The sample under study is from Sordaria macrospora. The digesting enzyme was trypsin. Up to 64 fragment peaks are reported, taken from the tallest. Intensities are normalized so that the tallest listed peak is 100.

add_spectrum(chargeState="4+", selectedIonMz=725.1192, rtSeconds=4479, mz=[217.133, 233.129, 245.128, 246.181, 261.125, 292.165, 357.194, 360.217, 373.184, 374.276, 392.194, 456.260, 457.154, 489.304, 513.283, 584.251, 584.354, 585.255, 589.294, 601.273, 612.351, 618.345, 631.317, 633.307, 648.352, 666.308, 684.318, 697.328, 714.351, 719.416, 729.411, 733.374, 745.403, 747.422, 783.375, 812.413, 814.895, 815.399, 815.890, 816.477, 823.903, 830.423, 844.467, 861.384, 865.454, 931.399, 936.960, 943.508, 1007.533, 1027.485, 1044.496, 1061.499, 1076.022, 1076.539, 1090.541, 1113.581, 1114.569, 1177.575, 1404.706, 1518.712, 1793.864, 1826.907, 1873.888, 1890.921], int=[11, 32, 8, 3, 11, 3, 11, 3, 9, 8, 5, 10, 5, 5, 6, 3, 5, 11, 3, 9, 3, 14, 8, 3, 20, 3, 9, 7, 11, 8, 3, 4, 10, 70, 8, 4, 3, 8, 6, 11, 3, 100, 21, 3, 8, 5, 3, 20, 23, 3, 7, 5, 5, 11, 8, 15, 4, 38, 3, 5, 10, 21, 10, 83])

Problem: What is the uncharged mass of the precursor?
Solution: 2896.448 Da = 4 × (m/z − 1.00728).

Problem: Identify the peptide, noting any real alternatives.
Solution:
* YKGLWVPYPFQNNISM[+15.9949]LPDEDKVK | very strong, 99%

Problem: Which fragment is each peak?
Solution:
- 246.181: y2
- 374.276: y3
- 489.304: y4
- 618.345: y5
- 733.374: y6
- 245.128: y6+++
- 830.423: y7
- 943.508: y8
- 1090.541: y9
- 1177.575: y10
- 589.294: y10++
- 1404.706: y12
- 823.903: y14++
- 1793.864: y15
- 1890.921: y16
- 1027.485: y17++
- 1076.022: y18++
- 292.165: b2
- 648.352: b5
- 747.422: b6
- 844.467: b7
- 1007.533: b8
- 812.413: y7-H2O
- 1113.581: y10-CH4SO
- 814.895: y14-H2O++
- 815.399: y14-NH3++
- 1873.888: y16-NH3
- 936.960: y16-H2O++
- 631.317: b5-NH3
- 729.411: b6-H2O
- 816.477: a7
- 233.129: int. PY-CO
- 261.125: int. PY
- 357.194: int. GLW
- 373.184: int. PFQ
- 456.260: int. GLWV
- 457.154: int. PDED
- 585.255: int. PDEDK
- 601.273: int. PFQNN
- 684.318: int. PDEDKV
- 714.351: int. PFQNNI

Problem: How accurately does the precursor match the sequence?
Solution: The mass error is +0.3 ppm, as the calculated m/z is 725.1190.

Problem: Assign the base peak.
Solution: m/z 830.423 is assigned as y7, that is, the last 7 residues (PDEDKVK), charge 1+.